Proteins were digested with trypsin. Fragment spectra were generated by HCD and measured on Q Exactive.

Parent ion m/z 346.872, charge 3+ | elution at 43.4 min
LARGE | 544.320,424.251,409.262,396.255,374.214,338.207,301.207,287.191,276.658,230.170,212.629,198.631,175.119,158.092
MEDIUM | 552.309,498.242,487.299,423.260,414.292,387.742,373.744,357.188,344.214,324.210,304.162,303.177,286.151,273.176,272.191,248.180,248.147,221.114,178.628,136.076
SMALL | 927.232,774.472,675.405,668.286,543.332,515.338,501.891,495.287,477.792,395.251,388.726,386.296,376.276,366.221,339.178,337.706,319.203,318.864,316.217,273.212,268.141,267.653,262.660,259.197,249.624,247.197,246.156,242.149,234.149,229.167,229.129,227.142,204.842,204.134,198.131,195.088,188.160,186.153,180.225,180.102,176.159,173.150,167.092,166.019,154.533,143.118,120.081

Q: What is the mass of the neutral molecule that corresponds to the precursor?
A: A neutral mass of 1037.594 Da follows from (m/z − 1.00728) × 3.

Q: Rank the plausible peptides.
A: [TMT6plex]-GHAGLAGAR
Reliability: 99%

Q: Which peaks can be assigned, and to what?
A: 158.09 -> y(1)-17 | 175.12 -> y(1) | 212.63 -> b(2)^2+ | 229.13 -> y(2)-17 | 230.17 -> cleaved tag | 242.15 -> int. AGL | 246.16 -> y(2) | 248.15 -> b(3)^2+ | 259.20 -> a(1) | 267.65 -> b(4)-18^2+ | 276.66 -> b(4)^2+ | 286.15 -> y(3)-17 | 287.19 -> b(1) | 303.18 -> y(3) | 357.19 -> y(4)-17 | 374.21 -> y(4) | 396.26 -> a(2) | 424.25 -> b(2) | 487.30 -> y(5) | 495.29 -> b(3) | 544.32 -> y(6) | 552.31 -> b(4)

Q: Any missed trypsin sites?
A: Count: 0.

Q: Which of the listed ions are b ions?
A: b1, b2, b3 and b4.

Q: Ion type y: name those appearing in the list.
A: y1, y2, y3, y4, y5 and y6.